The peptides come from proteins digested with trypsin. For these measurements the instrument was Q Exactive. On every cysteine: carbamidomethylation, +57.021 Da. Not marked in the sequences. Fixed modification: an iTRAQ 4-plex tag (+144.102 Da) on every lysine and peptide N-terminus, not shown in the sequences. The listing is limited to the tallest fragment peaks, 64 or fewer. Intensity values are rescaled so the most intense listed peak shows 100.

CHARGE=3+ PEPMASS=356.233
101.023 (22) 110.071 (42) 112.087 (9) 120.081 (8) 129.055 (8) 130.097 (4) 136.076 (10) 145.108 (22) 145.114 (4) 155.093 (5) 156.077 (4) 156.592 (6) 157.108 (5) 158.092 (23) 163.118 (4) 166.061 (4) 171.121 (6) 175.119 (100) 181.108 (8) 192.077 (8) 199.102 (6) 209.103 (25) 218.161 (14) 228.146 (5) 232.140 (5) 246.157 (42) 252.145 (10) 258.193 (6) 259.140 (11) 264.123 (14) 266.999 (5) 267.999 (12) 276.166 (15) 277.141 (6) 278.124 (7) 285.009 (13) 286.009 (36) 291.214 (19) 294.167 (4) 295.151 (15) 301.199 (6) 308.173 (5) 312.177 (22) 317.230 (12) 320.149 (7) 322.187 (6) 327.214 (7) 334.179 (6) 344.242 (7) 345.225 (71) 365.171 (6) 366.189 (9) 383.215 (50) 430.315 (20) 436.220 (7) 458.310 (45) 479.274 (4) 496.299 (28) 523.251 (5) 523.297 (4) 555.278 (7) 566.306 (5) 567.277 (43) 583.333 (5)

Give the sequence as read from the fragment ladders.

Precursor record: m/z 356.233 | charge 3+ | neutral mass 1065.677 Da.

For the y series, read from the C-terminus and start from water plus a proton (19.018):
y1 175.119: +156.101 = R
y2 312.177: +137.058 = H
y3 383.215: +71.038 = A
y4 496.299: +113.084 = L/I
From the last y ion to the intact peptide (MH+): 570.39 = a gap, left open

From a start of one proton (1.007), the b ions read from the N-terminal end:
b1 246.157: +245.150 = T with the terminal +144.10
b2 345.225: +99.068 = V
b3 458.310: +113.085 = L/I

Joining the ladders at b 458.310 and y 496.299: 113.08 = L/I

The matched peptide is TVLIIAHR, calculated mass 1065.678 Da. Telling L from I takes more than these masses.

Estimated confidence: very strong, 98%
Peak identities:
175.119  y1
345.225  b2
383.215  y3
458.310  b3
110.071  imm(H)
246.157  b1
496.299  y4
209.103  int. AH
158.092  y1-NH3
312.177  y2
145.108  intact tag
430.315  a3
295.151  y2-NH3
218.161  a1
317.230  a2
112.087  imm(R-NH3)
366.189  y3-NH3
181.108  int. AH-CO
327.214  b2-H2O
322.187  int. IAH
156.592  y2++
157.108  y1-H2O
479.274  y4-NH3
294.167  y2-H2O